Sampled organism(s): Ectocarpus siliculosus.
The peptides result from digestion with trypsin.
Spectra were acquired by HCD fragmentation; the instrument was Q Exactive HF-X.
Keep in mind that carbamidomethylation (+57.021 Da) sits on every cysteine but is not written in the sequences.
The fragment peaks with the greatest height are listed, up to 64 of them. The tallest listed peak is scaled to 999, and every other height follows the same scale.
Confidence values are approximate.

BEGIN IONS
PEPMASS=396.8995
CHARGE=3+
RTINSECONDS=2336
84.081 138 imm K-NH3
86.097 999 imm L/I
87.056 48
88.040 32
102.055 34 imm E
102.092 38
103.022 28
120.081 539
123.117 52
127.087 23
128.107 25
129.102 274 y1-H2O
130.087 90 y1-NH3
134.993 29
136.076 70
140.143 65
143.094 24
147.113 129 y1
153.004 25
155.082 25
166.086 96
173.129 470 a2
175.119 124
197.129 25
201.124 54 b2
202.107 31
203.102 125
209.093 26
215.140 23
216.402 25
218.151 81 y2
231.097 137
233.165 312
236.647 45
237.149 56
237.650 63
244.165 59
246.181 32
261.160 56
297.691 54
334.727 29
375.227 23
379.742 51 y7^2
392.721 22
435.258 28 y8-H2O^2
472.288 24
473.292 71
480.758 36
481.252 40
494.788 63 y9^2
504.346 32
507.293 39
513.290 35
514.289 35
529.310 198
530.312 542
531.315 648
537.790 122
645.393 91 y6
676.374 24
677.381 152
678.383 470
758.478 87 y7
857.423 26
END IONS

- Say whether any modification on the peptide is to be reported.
  None to report.

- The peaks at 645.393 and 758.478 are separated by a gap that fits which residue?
  A gap of 113.085 fits leucine or isoleucine (L/I), residue mass 113.084.

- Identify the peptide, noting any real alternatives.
  SLTELGLKEAK (98%)